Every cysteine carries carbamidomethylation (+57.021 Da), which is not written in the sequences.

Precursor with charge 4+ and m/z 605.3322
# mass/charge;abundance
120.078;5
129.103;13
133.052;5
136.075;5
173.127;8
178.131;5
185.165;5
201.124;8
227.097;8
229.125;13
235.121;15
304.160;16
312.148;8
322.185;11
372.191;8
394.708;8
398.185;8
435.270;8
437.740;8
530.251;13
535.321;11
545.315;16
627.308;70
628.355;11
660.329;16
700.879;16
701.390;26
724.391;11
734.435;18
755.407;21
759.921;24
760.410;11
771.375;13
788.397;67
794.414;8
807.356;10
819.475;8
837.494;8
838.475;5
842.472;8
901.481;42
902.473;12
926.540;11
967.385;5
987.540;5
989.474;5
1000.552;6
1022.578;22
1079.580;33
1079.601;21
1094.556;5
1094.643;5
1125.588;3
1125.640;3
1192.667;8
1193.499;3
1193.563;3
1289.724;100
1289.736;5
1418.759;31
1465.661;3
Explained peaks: 304.160 (y2) | 530.251 (y4) | 627.308 (y5) | 755.407 (y6) | 1022.578 (y9) | 1079.580 (y10) | 1192.667 (y11) | 1289.724 (y12) | 1418.759 (y13) | 545.315 (b5) | 660.329 (b6) | 788.397 (b7) | 394.708 (b7++) | 901.481 (b8) | 1000.552 (b9) | 700.879 (y13-H2O++) | 771.375 (b7-NH3) | 535.321 (int(PLGPGL))
First choice: KM(ox)GLVDQLVEPLGPGLKPPEER [99%]
Molecular formula: C107H180N28O33S
Intensity explained: 57%

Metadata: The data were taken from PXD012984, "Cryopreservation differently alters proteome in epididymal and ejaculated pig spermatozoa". The biological material was derived from Sus scrofa domesticus. Sperm pellets extracted in urea/thiourea/CHAPS buffer, cleaned by 1D SDS-PAGE, in-gel trypsin digestion; nanoLC C18 180 min gradient on TripleTOF 5600, data-dependent acquisition for the spectral library and SWATH for quantification. Recorded for this sample: material: spermatozoa. For digestion, trypsin was used. Instrument for these spectra: TripleTOF 5600.